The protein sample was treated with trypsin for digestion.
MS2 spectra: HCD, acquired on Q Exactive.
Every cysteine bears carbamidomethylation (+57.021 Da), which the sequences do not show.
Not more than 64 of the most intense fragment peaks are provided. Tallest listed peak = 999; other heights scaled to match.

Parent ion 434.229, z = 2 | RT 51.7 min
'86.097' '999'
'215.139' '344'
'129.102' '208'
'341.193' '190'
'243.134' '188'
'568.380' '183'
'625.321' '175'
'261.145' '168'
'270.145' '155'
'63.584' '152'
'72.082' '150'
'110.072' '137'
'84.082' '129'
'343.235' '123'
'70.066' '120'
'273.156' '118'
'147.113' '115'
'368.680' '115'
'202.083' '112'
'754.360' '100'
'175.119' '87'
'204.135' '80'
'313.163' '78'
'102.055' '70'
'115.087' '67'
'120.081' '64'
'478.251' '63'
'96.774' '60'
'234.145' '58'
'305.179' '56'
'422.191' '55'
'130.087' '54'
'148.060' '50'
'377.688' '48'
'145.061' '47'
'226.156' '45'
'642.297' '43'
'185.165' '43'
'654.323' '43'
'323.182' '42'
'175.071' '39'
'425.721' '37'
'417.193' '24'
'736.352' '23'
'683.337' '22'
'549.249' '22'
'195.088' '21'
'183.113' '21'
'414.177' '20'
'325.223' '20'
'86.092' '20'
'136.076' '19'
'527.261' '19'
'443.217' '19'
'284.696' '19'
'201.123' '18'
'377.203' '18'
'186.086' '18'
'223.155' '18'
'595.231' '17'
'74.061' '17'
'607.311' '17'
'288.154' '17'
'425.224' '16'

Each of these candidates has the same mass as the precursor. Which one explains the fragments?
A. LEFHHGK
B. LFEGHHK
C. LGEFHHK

LEFHHGK, candidate A. Matches among the b and y ions: 10 for A, 4 for B and 3 for C.

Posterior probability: 0.99
Interpreted peaks: Imm-K-NH3 at 84.082, Imm-L/I at 86.097, Imm-E at 102.055, Imm-H at 110.072, Imm-F at 120.081, y1-H2O at 129.102, y1-NH3 at 130.087, y1 at 147.113, internal HG at 195.088, y2 at 204.135, a2 at 215.139, b2 at 243.134, y5++ at 313.163, y3-H2O at 323.182, y3 at 341.193, y6-H2O++ at 368.680, y6++ at 377.688, internal EFH at 414.177, internal FHH at 422.191, p-H2O++ at 425.224, y4 at 478.251, b4 at 527.261, y5 at 625.321, y6-H2O at 736.352, y6 at 754.360